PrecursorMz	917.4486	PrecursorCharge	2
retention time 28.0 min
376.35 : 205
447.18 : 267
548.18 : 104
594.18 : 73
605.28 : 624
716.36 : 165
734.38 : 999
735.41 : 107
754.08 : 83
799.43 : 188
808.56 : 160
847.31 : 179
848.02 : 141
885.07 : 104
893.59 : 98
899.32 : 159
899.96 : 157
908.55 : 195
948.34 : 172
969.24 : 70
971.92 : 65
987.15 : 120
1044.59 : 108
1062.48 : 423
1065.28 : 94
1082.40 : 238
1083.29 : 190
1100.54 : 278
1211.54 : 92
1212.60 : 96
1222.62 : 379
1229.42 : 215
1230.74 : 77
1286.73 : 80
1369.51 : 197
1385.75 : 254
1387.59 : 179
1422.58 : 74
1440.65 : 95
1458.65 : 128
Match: FATEYC[Carbamidomethyl]NTIEGTAK[TMT6plex]
Assignment confidence: high, 99%
Close rivals: none close
Chemical formula: C77[13C]4H125N18[15N]O27S
Precursor error: +0.5 ppm
Explained intensity: 85%
Residues whose order the peaks leave open: F1-A2, T3-E4
Matched peaks:
- 376.35: y1
- 447.18: y2
- 548.18: y3
- 594.18: b5-H2O
- 605.28: y4
- 716.36: y5-H2O
- 734.38: y5
- 735.41: y5 iso1
- 754.08: b6-H2O
- 799.43: y12-H2O++
- 808.56: y12++
- 847.31: y6
- 908.55: precursor-H2O++
- 948.34: y7
- 969.24: b8-H2O
- 987.15: b8
- 1044.59: y8-H2O
- 1062.48: y8
- 1082.40: b9-H2O
- 1083.29: b9-H2O iso1
- 1100.54: b9
- 1211.54: b10-H2O
- 1222.62: y9
- 1229.42: b10
- 1369.51: b12-H2O
- 1385.75: y10
- 1387.59: b12
- 1440.65: b13-H2O
- 1458.65: b13

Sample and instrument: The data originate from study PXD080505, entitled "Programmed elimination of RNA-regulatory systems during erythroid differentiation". Species listed for the study: Homo sapiens and Mus musculus. The study asks how the CTLH (GID) ubiquitin ligase complex, directed by YPEL5, eliminates RNA-regulatory proteins during late erythropoiesis. These runs are the 12 basic reversed-phase fractions of one TMT-multiplexed proteomics experiment on sorted blood reticulocytes, apparently comparing mice deficient in UBE2H or MAEA (CTLH pathway components) with controls. Sample conditions: material: sorted blood reticulocytes; method: TMT multiplexed, SPS-MS3 with FAIMS; fraction: BPRP fraction 08. The protease used was trypsin. Tandem mass spectra were obtained by CID. Expect fragment mass errors of up to 0.5 m/z.